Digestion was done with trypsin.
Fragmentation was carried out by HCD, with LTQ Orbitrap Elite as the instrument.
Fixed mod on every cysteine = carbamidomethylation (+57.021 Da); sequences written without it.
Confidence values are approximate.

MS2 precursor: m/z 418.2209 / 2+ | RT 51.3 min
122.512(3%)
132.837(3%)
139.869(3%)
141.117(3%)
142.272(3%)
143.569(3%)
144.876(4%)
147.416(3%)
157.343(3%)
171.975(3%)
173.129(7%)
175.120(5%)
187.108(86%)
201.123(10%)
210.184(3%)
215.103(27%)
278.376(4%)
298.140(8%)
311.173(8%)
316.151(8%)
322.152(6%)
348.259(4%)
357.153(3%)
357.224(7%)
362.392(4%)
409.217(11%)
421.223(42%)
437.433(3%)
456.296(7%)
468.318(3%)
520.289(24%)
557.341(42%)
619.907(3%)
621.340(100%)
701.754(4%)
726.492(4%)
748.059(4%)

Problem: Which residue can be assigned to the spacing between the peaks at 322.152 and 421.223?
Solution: Observed difference: 99.071. Matching residue: valine (V). Residue mass: 99.068.

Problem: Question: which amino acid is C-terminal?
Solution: Residue: arginine (R).

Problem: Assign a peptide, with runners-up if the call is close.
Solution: DVTVVM(ox)R, high

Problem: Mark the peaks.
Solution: 173.129 -> internal VT-CO, 175.120 -> y(1), 187.108 -> a(2), 201.123 -> internal VT, 215.103 -> b(2), 298.140 -> b(3)-H2O, 311.173 -> y(5)²⁺, 316.151 -> b(3), 322.152 -> y(2), 357.224 -> y(3)-CH4SO, 409.217 -> parent-H2O²⁺, 421.223 -> y(3), 456.296 -> y(4)-CH4SO, 520.289 -> y(4), 557.341 -> y(5)-CH4SO, 621.340 -> y(5)